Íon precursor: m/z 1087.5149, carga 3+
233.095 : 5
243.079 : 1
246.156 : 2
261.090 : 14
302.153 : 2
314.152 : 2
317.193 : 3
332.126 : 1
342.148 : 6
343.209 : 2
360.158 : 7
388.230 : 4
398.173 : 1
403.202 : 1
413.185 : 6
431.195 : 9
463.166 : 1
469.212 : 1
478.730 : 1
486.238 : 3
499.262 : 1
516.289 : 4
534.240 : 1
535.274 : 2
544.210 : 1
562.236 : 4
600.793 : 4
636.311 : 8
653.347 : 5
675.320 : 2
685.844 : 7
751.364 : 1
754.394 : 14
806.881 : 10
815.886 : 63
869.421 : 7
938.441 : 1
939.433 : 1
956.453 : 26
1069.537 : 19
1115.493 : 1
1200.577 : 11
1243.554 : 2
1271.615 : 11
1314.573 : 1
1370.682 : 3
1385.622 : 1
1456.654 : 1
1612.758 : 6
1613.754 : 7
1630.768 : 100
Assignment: none found
Precursor neutral mass: 3259.523 Da

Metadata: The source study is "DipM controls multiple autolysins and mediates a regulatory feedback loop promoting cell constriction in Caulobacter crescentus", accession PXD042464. Source species: Caulobacter vibrioides. Sample conditions: strain: NA1000 derivative; material: cells; extract: anti-FLAG co-immunoprecipitation after formaldehyde crosslinking. Protein digestion was performed with trypsin. Mass spectrometer: Q Exactive Plus. Fragmentation method: HCD.